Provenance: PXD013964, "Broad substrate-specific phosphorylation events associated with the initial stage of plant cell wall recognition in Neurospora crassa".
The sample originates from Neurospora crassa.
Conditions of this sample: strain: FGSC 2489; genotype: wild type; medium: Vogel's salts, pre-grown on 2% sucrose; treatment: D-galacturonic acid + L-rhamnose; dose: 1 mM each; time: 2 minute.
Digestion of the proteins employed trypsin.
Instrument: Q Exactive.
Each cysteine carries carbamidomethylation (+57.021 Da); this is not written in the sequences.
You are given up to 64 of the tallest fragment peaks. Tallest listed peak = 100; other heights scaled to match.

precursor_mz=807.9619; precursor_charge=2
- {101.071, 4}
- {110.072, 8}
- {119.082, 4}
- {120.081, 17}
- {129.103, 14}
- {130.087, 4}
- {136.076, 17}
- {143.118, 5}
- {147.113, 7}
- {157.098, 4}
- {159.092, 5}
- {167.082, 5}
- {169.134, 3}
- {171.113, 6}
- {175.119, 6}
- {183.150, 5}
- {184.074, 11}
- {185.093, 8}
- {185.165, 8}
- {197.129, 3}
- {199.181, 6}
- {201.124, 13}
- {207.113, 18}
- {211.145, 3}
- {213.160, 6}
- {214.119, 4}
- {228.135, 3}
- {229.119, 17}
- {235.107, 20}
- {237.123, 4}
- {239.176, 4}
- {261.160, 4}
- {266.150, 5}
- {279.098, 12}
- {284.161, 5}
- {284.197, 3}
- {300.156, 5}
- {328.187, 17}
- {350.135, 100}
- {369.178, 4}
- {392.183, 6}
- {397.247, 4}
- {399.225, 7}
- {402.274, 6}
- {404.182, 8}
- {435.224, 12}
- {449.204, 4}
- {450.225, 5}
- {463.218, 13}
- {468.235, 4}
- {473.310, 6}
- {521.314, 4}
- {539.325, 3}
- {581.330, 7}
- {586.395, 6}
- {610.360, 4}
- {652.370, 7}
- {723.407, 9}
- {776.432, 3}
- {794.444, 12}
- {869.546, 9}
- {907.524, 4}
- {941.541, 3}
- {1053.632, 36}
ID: AYDLVPSPSVLAAALK (confidence 0.99)
Modified residues: none
Precursor error: +4.0 ppm
Share of listed intensity explained: 69%
Backbone bonds with an ion: 9 of 15
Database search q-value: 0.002
Species: Neurospora crassa
Cleavage: one end was not made by the enzyme
Peak annotations:
ion	m/z
y1-H2O+	129.103
y1-NH3+	130.087
imm(Y)	136.076
y1+	147.113
int. PS-CO	157.098
int. PS-H2O	167.082
int. VP-CO	169.134
int. PS	185.093
int. LV-CO	185.165
int. VP	197.129
int. DL-CO	201.124
a2+	207.113
int. LV	213.160
int. AAA	214.119
int. DL	229.119
b2+	235.107
int. VPS-H2O	266.150
int. YD	279.098
int. VPS	284.161
int. VLA	284.197
int. DLV	328.187
b3+	350.135
int. PSPS	369.178
int. YDL	392.183
int. LVPS	397.247
y4+	402.274
a4+	435.224
b4+	463.218
y5+	473.310
int. PSPSVL	581.330
y6+	586.395
y9+	869.546
y11+	1053.632